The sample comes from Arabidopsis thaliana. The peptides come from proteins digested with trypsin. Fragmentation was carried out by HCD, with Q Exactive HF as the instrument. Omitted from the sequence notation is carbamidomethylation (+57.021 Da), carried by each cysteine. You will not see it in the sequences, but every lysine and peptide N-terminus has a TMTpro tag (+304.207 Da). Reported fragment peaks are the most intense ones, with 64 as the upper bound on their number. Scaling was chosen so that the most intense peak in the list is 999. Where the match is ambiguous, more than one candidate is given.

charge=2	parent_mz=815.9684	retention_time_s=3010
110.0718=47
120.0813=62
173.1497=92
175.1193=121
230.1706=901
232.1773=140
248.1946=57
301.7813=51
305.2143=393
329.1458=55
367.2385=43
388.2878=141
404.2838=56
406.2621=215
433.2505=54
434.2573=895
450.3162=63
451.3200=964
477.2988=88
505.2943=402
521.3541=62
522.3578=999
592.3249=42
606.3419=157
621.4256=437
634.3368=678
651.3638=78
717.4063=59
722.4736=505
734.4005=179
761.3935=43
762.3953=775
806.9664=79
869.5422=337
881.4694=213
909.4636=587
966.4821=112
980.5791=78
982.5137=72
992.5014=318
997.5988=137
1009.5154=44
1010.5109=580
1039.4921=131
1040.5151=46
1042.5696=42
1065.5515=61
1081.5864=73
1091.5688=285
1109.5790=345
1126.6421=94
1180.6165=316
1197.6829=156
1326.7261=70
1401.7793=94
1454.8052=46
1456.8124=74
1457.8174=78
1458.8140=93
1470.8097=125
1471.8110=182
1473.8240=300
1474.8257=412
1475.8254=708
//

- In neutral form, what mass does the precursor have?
  1629.922 Da, from (m/z − 1.00728) × 2.

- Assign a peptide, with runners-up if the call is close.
  EAEQFTVAK
Certainty: 0.99

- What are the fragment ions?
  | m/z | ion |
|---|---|
| 120.0813 | imm. F |
| 305.2143 | tag ion |
| 329.1458 | internal-AEQ |
| 406.2621 | a1 |
| 434.2573 | b1 |
| 451.3200 | y1 |
| 477.2988 | a2 |
| 505.2943 | b2 |
| 522.3578 | y2 |
| 606.3419 | a3 |
| 621.4256 | y3 |
| 634.3368 | b3 |
| 722.4736 | y4 |
| 734.4005 | a4 |
| 762.3953 | b4 |
| 806.9664 | precursor-H2O²⁺ |
| 869.5422 | y5 |
| 881.4694 | a5 |
| 909.4636 | b5 |
| 980.5791 | y6-NH3 |
| 982.5137 | a6 |
| 992.5014 | b6-H2O |
| 997.5988 | y6 |
| 1010.5109 | b6 |
| 1081.5864 | a7 |
| 1091.5688 | b7-H2O |
| 1109.5790 | b7 |
| 1126.6421 | y7 |
| 1180.6165 | b8 |
| 1197.6829 | y8 |

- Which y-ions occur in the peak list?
  y1, y2, y3, y4, y5, y6, y7 and y8.

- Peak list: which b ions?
  b1, b2, b3, b4, b5, b6, b7 and b8.